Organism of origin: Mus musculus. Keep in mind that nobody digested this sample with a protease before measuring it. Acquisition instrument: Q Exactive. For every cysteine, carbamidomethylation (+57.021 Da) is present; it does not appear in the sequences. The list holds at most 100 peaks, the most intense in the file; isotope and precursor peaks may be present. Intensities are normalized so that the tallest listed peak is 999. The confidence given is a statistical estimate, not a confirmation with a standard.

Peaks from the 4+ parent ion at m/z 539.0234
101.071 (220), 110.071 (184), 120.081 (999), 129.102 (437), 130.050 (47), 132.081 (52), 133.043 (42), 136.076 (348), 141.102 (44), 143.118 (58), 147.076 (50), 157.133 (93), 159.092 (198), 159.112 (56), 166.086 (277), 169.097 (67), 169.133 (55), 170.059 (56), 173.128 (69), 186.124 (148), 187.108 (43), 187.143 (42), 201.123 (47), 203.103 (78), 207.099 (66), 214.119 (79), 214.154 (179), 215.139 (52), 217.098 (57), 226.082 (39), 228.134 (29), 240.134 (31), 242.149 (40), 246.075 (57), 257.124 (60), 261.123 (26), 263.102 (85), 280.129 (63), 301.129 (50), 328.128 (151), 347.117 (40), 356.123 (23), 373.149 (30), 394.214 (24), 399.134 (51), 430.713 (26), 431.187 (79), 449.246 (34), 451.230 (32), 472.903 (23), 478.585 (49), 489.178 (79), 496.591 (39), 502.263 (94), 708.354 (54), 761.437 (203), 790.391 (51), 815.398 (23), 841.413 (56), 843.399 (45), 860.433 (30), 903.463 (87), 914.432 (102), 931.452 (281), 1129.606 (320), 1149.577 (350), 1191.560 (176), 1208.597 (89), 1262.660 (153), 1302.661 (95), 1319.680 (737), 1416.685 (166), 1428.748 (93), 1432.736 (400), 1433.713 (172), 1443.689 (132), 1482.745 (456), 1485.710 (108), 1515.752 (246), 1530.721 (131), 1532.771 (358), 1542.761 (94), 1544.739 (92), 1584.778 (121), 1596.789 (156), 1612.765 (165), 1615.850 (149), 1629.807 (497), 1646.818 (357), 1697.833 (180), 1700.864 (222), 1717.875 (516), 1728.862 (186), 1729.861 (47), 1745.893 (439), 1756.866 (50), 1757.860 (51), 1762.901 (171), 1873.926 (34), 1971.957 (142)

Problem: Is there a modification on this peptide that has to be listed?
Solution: Modifications to report: none.

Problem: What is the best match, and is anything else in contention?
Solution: WCQRKTAPYKNVNVQNF [99%]

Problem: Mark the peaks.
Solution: 166.086 y1, 280.129 y2, 347.117 b2, 860.433 b6, 430.713 b6^2, 931.452 b7, 1191.560 b9, 1319.680 b10, 1433.713 b11, 1532.771 b12, 1646.818 b13, 1745.893 b14, 1873.926 b15, 263.102 y2-17, 843.399 b6-17, 914.432 b7-17, 1302.661 b10-17, 1416.685 b11-17, 708.354 b11-18^2, 1515.752 b12-17, 1629.807 b13-17, 815.398 b13-17^2, 1728.862 b14-17, 903.463 a7, 141.102 int(AP-28), 169.097 int(AP), 186.124 int(NV-28), 214.119 int(NV), 228.134 int(VQ), 261.123 int(PY), 101.071 Q immonium, 120.081 F immonium, 133.043 C(cam) immonium, 136.076 Y immonium, 159.092 W immonium, 1729.861 b14-17 isotope